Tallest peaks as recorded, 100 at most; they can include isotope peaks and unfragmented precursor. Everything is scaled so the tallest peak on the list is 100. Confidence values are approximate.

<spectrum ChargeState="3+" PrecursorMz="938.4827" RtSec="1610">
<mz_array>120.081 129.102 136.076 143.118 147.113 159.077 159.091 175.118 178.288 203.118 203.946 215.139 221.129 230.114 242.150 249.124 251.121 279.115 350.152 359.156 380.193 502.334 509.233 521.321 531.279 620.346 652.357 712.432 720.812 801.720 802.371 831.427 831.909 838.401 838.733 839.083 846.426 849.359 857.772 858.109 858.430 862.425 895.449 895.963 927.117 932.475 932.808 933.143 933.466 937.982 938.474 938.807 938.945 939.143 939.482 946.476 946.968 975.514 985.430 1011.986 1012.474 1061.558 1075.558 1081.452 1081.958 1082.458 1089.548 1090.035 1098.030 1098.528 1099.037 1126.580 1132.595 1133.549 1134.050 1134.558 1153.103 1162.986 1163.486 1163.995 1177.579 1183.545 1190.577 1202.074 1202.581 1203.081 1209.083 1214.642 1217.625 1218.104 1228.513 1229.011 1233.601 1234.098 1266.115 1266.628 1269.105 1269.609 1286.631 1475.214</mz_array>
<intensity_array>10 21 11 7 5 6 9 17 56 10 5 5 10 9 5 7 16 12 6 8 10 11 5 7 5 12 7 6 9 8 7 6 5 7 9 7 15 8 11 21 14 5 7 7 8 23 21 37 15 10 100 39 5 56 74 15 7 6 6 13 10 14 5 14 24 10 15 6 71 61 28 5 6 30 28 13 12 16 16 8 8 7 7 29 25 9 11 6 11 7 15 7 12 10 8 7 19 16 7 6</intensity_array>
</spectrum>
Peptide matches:
1. EIHEQFLQKLEDLESKNDDLLTR | probable, 90%
Molecular formula: C122H197N33O43 | Calculated mass: 2812.4243 Da | Matched intensity: 34% | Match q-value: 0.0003 | Protein: RIKEN cDNA 1700013H16 gene (1700013H16Rik, Q9DAC5) | Location: 243-265 | Residues whose order the peaks leave open: E1-I2, Q5-E14, S15-K16, N17-D19, L20-T22
Fragment matches:
| m/z | ion |
|---|---|
| 120.081 | imm. F |
| 175.118 | y1 |
| 215.139 | a2 |
| 380.193 | b3 |
| 502.334 | y4 |
| 509.233 | b4 |
| 531.279 | y9^2 |
| 846.426 | y7 |
| 857.772 | y21^3 |
| 858.109 | y21^3 iso1 |
| 932.475 | precursor-18^3 |
| 932.808 | precursor-18^3 iso1 |
| 933.143 | precursor-18^3 iso2 |
| 938.474 | precursor^3 |
| 938.807 | precursor^3 iso1 |
| 939.143 | precursor^3 iso2 |
| 939.482 | precursor^3 iso3 |
| 1061.558 | y9 |
| 1090.035 | b18-18^2 |
| 1153.103 | y19^2 |
| 1217.625 | y20^2 |

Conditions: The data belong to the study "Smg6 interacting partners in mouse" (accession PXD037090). Origin (species): Mus musculus. Adult mouse testis lysate in nondenaturing buffer; IP with anti-SMG6, anti-SMG7 or rabbit IgG on Dynabeads Protein G; washed; nanoLC (C18, 30 min gradient) Orbitrap MS with HCD data-dependent acquisition. Recorded for this sample: material: chromatoid body from testis; genotype: Smg6 germ-cell conditional knockout (Ngn3-Cre); extract: DDX4 immunoprecipitation (chromatoid body isolation). Proteolysis was carried out with trypsin. The instrument in this experiment was LTQ Orbitrap Elite; ions were fragmented by HCD.